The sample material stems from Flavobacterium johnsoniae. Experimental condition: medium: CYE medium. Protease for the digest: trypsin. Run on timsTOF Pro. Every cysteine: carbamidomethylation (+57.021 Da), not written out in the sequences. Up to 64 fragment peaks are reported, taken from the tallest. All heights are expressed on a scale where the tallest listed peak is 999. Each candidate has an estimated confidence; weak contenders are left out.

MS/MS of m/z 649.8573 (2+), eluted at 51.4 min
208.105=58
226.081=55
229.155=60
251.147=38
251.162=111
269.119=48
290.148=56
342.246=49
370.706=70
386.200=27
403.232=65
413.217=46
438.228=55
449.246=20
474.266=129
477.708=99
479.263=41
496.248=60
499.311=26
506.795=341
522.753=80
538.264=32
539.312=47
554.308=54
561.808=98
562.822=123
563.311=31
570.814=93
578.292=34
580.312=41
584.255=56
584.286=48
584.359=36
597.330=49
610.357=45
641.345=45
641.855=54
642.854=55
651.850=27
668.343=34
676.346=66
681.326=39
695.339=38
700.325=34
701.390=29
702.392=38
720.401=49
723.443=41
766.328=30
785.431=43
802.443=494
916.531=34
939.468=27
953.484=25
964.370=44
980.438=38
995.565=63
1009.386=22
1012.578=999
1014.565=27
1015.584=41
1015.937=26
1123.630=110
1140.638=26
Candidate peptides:
  ASQPITNLALDR 0.99
Modifications: none | Monoisotopic mass: 1297.6990 Da | Share of listed intensity explained: 57% | Cleavages seen: 7 of 11 | Precursor neutral mass: 1297.700 Da
Ions assigned: 290.148: y2, 386.200: y3-NH3, 403.232: y3, 474.266: y4, 479.263: b5-H2O, 506.795: y9++, 561.808: y10-H2O++, 570.814: y10++, 580.312: b6-H2O, 610.357: internal PITNLA, 641.345: precursor-NH3++, 695.339: b7-NH3, 701.390: y6, 785.431: y7-NH3, 802.443: y7, 995.565: y9-NH3, 1012.578: y9, 1123.630: y10-NH3, 1140.638: y10